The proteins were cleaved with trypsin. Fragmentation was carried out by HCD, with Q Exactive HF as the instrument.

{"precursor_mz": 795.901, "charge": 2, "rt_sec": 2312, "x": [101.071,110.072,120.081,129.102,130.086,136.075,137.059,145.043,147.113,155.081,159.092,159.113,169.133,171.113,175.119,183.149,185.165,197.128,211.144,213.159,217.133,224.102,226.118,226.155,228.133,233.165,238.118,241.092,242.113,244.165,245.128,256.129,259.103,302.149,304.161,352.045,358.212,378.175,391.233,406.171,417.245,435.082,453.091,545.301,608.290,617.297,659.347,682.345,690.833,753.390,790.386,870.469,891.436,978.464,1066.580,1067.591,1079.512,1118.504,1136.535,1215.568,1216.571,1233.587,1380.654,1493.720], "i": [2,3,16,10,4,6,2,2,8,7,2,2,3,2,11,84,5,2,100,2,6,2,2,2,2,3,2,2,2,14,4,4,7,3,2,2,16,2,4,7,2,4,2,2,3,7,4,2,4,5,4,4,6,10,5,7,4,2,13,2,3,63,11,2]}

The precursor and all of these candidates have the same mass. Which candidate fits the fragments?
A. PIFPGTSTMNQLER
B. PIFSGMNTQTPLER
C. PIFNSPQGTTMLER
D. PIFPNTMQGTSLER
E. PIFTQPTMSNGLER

Result: A, PIFPGTSTMNQLER. Matches (b and y ions) = 16 for A, 10 for B, 10 for C, 11 for D and 10 for E.

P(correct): 0.99
Assignments: Q immonium = 101.071; F immonium = 120.081; internal PG = 155.081; y1 = 175.119; a2 = 183.149; b2 = 211.144; internal FP-CO = 217.133; internal PGT-H2O = 238.118; internal FP = 245.128; internal PGT = 256.129; internal FPG = 302.149; y2 = 304.161; b3 = 358.212; y3 = 417.245; y4 = 545.301; y11-H2O²⁺ = 608.290; y11²⁺ = 617.297; y5 = 659.347; y12²⁺ = 690.833; y6 = 790.386; y7 = 891.436; y8 = 978.464; y9 = 1079.512; y10 = 1136.535; y11-H2O = 1215.568; y11-NH3 = 1216.571; y11 = 1233.587; y12 = 1380.654